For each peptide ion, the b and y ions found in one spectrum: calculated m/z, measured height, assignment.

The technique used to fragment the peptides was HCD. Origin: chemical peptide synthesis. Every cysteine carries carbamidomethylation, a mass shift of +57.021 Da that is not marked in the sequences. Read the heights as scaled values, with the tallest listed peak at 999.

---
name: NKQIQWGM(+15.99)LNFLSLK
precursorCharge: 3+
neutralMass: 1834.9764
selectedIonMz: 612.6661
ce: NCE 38
MZ: [147.11, 243.15, 260.20, 347.23, 371.20, 428.23, 460.31, 484.29, 607.38, 612.35, 721.42, 834.51, 855.45, 981.54, 1038.57]
ab: [999, 459, 409, 966, 557, 128, 386, 342, 478, 629, 549, 447, 115, 141, 214]
ann: ["y1", "b2", "y2", "y3", "b3", "b7 2+", "y4", "b4", "y5", "b5", "y6", "y7", "b7", "y8", "y9"]

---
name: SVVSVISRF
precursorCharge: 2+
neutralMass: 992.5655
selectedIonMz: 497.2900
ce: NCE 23
MZ: [166.09, 187.11, 286.18, 311.19, 322.19, 354.71, 373.21, 404.24, 409.22, 414.75, 453.77, 472.28, 522.30, 585.36, 621.37, 672.39, 708.40, 807.47, 828.49, 906.54]
ab: [96, 999, 393, 35, 59, 11, 126, 466, 248, 57, 9, 68, 725, 26, 288, 9, 878, 710, 73, 1]
ann: ["y1", "b2", "b3", "y5 2+", "y2", "y6 2+", "b4", "y7 2+", "y3", "b8 2+", "y8 2+", "b5", "y4", "b6", "y5", "b7", "y6", "y7", "b8", "y8"]

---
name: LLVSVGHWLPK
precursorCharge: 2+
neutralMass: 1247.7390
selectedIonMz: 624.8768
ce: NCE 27
MZ: [147.11, 227.18, 244.17, 326.24, 357.25, 369.21, 413.28, 418.74, 462.26, 503.30, 511.79, 543.33, 568.33, 706.42, 737.41, 836.48, 892.50, 923.51, 1005.59, 1022.58, 1135.66]
ab: [45, 937, 696, 155, 85, 9, 108, 54, 220, 7, 999, 94, 345, 69, 508, 233, 155, 879, 512, 882, 29]
ann: ["y1", "b2", "y2", "b3", "y3", "y6 2+", "b4", "y7 2+", "y8 2+", "b9 2+", "y9 2+", "y4", "y10 2+", "b7", "y6", "y7", "b8", "y8", "b9", "y9", "y10"]